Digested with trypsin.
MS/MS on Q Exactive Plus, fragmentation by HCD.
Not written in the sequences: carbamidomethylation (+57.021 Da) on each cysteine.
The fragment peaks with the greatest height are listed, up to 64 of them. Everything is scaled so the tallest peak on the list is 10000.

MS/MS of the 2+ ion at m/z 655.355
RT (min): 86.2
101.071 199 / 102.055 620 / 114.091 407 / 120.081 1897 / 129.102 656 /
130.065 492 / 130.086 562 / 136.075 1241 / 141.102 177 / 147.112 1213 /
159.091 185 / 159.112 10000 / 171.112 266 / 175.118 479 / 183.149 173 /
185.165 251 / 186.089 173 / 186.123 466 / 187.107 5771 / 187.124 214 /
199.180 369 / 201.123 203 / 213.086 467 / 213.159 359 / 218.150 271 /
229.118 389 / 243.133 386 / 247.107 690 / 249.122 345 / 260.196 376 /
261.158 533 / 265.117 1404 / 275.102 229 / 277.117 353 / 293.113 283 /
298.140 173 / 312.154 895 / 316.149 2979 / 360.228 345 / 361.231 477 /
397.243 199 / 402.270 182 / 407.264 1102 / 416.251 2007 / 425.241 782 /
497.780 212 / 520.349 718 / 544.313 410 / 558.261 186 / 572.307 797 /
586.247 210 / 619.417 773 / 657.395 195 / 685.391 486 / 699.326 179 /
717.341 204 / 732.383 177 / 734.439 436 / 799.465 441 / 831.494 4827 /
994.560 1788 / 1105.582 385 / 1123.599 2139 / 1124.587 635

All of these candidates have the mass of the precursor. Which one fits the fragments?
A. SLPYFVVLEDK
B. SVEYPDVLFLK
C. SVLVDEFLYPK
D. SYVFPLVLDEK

SVEYPDVLFLK, choice B.

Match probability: 0.99
Assigned peaks:
  147.112 y1
  260.196 y2
  407.264 y3
  520.349 y4
  619.417 y5
  734.439 y6
  831.494 y7
  416.251 y7++
  994.560 y8
  497.780 y8++
  1123.599 y9
  187.107 b2
  316.149 b3
  129.102 y1-H2O
  130.086 y1-NH3
  1105.582 y9-H2O
  298.140 b3-H2O
  159.112 a2
  185.165 internal VL-CO
  201.123 internal VE-CO
  213.086 internal PD
  213.159 internal VL
  229.118 internal VE
  261.158 internal LF
  265.117 internal EY-CO
  275.102 internal EY-H2O
  293.113 internal EY
  312.154 internal PDV
  360.228 internal VLF
  425.241 internal PDVL
  572.307 internal PDVLF
  685.391 internal PDVLFL
  102.055 immonium E
  120.081 immonium F
  136.075 immonium Y